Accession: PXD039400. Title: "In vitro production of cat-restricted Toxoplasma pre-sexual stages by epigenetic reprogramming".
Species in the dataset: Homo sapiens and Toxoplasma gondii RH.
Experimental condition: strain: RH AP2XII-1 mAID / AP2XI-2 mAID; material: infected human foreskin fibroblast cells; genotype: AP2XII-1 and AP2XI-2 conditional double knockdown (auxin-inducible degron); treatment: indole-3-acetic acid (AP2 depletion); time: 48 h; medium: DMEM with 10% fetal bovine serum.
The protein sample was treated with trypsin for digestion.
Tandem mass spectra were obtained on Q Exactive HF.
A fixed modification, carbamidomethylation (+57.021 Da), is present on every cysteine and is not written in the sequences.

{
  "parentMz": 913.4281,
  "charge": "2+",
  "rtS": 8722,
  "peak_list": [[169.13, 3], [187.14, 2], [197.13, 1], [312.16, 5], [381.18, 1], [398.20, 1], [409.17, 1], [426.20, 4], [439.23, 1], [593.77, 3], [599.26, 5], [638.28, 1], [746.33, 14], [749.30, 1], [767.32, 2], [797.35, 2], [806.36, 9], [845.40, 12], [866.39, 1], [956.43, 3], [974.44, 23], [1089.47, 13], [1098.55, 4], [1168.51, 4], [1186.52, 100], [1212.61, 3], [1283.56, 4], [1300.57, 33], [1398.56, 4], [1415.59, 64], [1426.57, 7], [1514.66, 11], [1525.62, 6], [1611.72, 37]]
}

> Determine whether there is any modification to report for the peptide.
Negative.

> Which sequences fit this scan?
TIPVDNPDEVFCYTR
Certainty: confident
Lower-ranked matches: none found

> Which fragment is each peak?
ion	m/z
y3+	439.23
y4+	599.26
y5+	746.33
y6+	845.40
y7+	974.44
y8+	1089.47
y9+	1186.52
y9++	593.77
y10+	1300.57
y11+	1415.59
y12+	1514.66
y13+	1611.72
y13++	806.36
y7-H2O+	956.43
y9-H2O+	1168.51
y11-NH3+	1398.56
y13-H2O++	797.35
b2-H2O+	197.13
a2+	187.14
int. PVD	312.16
int. PVDN	426.20
int. PVDNPD	638.28

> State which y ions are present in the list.
y3, y4, y5, y6, y7, y8, y9, y10, y11, y12 and y13.

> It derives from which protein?
Aldehyde dehydrogenase, putative (BN1205_052905, A0A0F7UU84, Toxoplasma gondii), residues 223 to 237 (other genes whose proteins hold it: 1).